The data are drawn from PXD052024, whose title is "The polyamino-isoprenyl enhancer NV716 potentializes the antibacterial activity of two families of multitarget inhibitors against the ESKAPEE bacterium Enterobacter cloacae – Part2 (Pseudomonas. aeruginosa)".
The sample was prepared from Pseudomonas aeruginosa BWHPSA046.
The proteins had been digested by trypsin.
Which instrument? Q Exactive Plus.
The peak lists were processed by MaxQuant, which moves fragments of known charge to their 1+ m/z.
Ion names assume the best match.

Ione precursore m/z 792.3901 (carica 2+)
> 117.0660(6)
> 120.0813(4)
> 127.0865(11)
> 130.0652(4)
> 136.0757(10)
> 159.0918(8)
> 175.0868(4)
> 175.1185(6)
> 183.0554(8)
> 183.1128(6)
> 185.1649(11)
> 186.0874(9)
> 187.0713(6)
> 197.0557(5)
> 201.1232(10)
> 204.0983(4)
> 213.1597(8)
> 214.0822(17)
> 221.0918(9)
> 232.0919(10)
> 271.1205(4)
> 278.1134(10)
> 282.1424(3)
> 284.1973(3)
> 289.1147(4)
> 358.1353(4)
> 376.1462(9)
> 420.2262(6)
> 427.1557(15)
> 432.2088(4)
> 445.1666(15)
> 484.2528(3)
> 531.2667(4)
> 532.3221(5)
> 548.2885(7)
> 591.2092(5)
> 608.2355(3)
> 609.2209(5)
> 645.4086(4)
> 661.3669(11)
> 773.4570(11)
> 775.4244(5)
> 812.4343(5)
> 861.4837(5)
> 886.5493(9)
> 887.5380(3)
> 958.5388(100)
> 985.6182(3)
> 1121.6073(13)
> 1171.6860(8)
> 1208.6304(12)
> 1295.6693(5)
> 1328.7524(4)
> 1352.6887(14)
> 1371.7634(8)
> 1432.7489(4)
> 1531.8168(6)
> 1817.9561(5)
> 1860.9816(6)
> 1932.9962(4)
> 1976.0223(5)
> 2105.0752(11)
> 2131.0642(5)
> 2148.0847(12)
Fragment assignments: 117.0660 a1+; 136.0757 Imm-Y; 183.1128 int(SL-H2O); 201.1232 int(SL); 204.0983 a2+; 214.0822 b2-H2O+; 232.0919 b2+; 289.1147 b3+; 358.1353 b4-H2O+; 376.1462 b4+; 420.2262 y3+; 445.1666 b5-H2O+; 531.2667 y4-NH3+; 548.2885 y4+; 608.2355 b6-H2O+; 661.3669 y5+; 861.4837 y7+; 958.5388 y8+; 1121.6073 y9+; 1208.6304 y10+; 1295.6693 y11+; 1352.6887 y12+
Best candidate: [+57.0215]-SSGSSYPSLLQC[+57.0215]LK
Certainty: 70%
Precursor neutral mass: 1582.766 Da